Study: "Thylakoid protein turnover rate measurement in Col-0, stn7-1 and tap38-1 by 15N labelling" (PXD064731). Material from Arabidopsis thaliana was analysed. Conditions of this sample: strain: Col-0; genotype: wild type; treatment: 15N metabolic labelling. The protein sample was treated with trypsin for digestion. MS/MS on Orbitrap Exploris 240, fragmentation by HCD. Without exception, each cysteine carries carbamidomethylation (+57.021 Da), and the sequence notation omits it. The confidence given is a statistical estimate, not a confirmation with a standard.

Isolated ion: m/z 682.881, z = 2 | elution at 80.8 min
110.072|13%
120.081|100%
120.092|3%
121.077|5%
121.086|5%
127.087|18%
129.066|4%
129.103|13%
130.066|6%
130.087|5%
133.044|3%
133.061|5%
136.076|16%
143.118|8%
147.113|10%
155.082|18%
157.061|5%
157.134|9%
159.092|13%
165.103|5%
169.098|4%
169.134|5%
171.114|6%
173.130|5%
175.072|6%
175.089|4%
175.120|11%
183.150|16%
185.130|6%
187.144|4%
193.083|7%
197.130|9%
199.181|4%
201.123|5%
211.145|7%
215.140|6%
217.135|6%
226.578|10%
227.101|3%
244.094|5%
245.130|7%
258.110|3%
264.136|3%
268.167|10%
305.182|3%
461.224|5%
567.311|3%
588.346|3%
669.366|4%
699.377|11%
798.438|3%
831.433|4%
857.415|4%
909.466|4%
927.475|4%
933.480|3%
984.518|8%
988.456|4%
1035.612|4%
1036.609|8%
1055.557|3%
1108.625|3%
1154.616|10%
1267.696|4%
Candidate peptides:
* PLGLGEVPANLER (prob. 99%)
Chemical formula: C60H101N17O19; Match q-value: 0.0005; Taxon: Arabidopsis thaliana; Precursor neutral mass: 1363.747 Da; Peptide ends: one end was not made by the enzyme; Order not shown by the fragments: P8-E12
Annotation: 175.120 (y(1)), 183.150 (a(2)), 211.145 (b(2)), 268.167 (b(3)), 567.311 (b(6)), 699.377 (y(6)), 798.438 (y(7)), 909.466 (y(8)-H2O), 927.475 (y(8)), 984.518 (y(9)), 1154.616 (y(11)), 1267.696 (y(12))